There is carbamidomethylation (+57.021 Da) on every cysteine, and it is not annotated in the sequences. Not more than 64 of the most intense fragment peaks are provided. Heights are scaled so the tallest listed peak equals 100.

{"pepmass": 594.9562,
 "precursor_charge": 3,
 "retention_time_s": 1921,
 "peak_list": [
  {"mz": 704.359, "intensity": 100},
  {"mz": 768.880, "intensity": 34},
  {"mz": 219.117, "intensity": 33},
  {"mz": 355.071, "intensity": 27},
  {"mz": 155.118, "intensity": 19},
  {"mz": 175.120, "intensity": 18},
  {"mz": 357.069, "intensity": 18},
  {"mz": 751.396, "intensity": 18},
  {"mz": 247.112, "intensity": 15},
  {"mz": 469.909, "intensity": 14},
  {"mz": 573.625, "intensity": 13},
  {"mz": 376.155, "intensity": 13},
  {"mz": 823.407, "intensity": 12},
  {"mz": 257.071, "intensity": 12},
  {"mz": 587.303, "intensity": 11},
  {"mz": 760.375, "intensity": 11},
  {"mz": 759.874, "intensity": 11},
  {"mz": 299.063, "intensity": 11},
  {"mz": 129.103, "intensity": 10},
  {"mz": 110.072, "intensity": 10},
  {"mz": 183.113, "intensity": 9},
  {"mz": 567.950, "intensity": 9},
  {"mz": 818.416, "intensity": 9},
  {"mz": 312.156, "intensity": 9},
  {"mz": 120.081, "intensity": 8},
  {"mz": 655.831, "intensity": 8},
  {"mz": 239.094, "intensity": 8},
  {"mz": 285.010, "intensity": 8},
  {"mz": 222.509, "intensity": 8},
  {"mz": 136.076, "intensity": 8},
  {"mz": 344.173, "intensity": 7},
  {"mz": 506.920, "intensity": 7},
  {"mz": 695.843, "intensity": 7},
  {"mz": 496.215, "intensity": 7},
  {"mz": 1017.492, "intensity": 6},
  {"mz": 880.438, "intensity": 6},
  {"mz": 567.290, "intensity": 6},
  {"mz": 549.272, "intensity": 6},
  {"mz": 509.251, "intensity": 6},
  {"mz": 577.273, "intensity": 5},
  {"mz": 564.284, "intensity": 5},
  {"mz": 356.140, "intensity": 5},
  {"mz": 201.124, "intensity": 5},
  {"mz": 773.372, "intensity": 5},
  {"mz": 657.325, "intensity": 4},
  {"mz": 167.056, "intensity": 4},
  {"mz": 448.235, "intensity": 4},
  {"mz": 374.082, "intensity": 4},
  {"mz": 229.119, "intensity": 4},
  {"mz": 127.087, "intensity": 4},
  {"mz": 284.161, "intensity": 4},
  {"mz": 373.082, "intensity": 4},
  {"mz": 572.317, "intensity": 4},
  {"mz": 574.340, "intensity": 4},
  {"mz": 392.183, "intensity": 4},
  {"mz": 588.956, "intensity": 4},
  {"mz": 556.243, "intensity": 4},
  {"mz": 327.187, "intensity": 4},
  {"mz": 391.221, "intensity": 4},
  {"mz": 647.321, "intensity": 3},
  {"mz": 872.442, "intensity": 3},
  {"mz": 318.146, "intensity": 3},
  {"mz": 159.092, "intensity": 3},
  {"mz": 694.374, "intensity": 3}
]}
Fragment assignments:
175.120 y1 +R
448.235 y3 +IC
694.374 y5 +VF
751.396 y6 +G
880.438 y7 +E
1017.492 y8 +H
509.251 y8^2
587.303 y9^2 +R
655.831 y10^2 +H
704.359 y11^2 +P
469.909 y11^3
768.880 y12^2 +E
818.416 y13^2 +V
247.112 b2 +M[Oxidation]V
376.155 b3 +E
647.321 y10-NH3^2
695.843 y11-NH3^2
759.874 y12-H2O^2
183.113 b2-CH4SO
312.156 b3-CH4SO
219.117 a2
573.625 precursor-CH4SO^3
588.956 precursor-H2O^3
201.124 int. VE-CO
229.119 int. VE
391.221 int. PHR
657.325 int. PHRHE
110.072 immonium H
120.081 immonium F
760.375 y12-H2O^2 iso1
Potential peptides: {"M[Oxidation]VEPHRHEGVFICR": "99%"}
Elemental formula: C76H119N25O21S2; Calculated mass: 1781.8454 Da; Intensity explained: 62%; Bonds covered: 11 of 13; Source protein: rRNA 2'-O-methyltransferase fibrillarin (FBL, P22087); Residues: 87-100; Measured neutral mass: 1781.847 Da

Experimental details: Sample species: Homo sapiens. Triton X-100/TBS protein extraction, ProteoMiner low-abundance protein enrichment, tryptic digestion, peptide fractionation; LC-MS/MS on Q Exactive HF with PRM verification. Sample conditions: material: bladder tissue; method: LC-MS/MS, Q Exactive HF. Peptide fragmentation: HCD.